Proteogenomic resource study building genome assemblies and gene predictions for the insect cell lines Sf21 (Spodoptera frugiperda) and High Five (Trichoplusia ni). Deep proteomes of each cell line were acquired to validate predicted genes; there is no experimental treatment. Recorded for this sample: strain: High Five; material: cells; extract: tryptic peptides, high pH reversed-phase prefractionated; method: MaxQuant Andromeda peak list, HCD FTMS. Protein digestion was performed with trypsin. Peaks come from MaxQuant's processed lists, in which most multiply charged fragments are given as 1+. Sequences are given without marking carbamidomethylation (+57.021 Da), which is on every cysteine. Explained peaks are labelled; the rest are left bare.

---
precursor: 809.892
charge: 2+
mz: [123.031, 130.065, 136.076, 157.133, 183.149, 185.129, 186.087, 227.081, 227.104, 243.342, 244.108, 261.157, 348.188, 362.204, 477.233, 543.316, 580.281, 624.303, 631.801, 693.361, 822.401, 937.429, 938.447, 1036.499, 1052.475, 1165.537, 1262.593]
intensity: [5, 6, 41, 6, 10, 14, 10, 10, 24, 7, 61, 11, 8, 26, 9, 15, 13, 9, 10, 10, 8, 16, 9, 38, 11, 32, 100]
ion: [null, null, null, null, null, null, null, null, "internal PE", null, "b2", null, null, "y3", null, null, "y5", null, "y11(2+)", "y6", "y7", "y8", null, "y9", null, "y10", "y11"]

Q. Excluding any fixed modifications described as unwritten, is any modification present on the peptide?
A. No.

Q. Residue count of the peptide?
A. Its length is 14 residues.

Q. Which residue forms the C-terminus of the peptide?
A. The residue is lysine (K).

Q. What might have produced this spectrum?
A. {"WGLPEVDELSMQSK": 0.99}

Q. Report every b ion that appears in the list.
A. b2.

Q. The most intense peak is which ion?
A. m/z 1262.593, ion y11, the last 11 residues (PEVDELSMQSK), charge 1+.

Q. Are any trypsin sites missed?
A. Missed sites: 0.